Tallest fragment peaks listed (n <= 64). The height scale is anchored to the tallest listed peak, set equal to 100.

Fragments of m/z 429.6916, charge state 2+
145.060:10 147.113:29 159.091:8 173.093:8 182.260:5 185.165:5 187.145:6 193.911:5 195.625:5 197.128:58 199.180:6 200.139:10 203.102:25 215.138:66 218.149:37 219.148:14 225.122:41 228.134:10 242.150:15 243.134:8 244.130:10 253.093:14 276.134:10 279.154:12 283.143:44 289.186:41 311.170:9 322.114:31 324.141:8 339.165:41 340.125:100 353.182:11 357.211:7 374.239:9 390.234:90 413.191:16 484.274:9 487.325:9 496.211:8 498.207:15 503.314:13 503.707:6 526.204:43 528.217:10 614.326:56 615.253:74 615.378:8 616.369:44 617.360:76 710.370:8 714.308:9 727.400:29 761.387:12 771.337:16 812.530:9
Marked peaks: 145.06 is b2, 159.09 is immonium W, 244.13 is b3, 276.13 is y2, 413.19 is y3, 528.22 is y4, 615.25 is y5, 714.31 is y6, 771.34 is y7
Interpretation: SGVSDHWA
Confidence: 90%
Elemental formula: C37H51N11O13; Error: +2.2 ppm; Matched intensity: 13%; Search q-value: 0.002; Specificity: one end was not made by the enzyme

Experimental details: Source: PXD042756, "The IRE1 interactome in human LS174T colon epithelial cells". The sample material stems from Homo sapiens. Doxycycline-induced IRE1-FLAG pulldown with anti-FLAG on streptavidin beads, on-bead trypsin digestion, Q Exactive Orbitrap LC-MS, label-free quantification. Experimental condition: strain: LS174T; material: colon epithelial cell line. Digestion of the proteins employed trypsin. Mass spectrometer: Q Exactive. The peak lists were processed by MaxQuant, which moves fragments of known charge to their 1+ m/z.